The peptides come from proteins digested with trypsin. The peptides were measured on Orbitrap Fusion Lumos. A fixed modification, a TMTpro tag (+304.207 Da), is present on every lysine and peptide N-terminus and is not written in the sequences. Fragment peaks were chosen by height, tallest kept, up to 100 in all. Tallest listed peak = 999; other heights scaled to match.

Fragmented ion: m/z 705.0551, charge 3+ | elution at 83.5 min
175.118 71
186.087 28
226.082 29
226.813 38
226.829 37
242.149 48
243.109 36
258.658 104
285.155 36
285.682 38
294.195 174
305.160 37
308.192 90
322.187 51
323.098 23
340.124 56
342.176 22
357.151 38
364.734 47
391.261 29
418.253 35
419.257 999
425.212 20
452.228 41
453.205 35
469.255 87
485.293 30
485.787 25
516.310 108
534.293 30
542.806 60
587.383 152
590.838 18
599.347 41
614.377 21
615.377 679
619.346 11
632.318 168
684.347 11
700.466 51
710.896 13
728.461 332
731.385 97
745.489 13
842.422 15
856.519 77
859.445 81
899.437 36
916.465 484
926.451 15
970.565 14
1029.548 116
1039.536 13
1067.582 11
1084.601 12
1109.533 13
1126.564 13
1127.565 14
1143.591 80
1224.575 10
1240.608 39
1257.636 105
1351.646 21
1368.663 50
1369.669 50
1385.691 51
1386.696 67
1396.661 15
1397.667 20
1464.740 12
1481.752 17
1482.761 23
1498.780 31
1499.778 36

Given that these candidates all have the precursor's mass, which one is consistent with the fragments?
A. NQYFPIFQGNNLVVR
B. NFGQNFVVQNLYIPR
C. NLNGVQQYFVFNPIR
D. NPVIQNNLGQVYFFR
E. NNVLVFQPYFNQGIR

NPVIQNNLGQVYFFR, option D. For the b and y ions, the match counts are 3 for A, 2 for B, 2 for C, 19 for D and 2 for E.

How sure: 99%
Ion assignments:
  175.118 y1
  186.087 int GQ
  242.149 int IQ
  243.109 int QN
  285.155 int NLG
  305.160 y2-NH3
  322.187 y2
  342.176 int NNL
  357.151 int QNN
  391.261 a1
  419.257 b1
  452.228 y3-NH3
  469.255 y3
  516.310 b2
  587.383 a3
  615.377 b3
  632.318 y4
  700.466 a4
  728.461 b4
  731.385 y5
  842.422 y6-NH3
  856.519 b5
  859.445 y6
  899.437 y7-NH3
  916.465 y7
  970.565 b6
  1029.548 y8
  1067.582 b7-NH3
  1084.601 b7
  1126.564 y9-NH3
  1127.565 y9-NH3 isotope
  1143.591 y9
  1240.608 y10-NH3
  1257.636 y10
  1368.663 y11-NH3
  1369.669 y11-NH3 isotope
  1385.691 y11
  1386.696 y11 isotope
  1481.752 y12-NH3
  1482.761 y12-NH3 isotope
  1498.780 y12
  1499.778 y12 isotope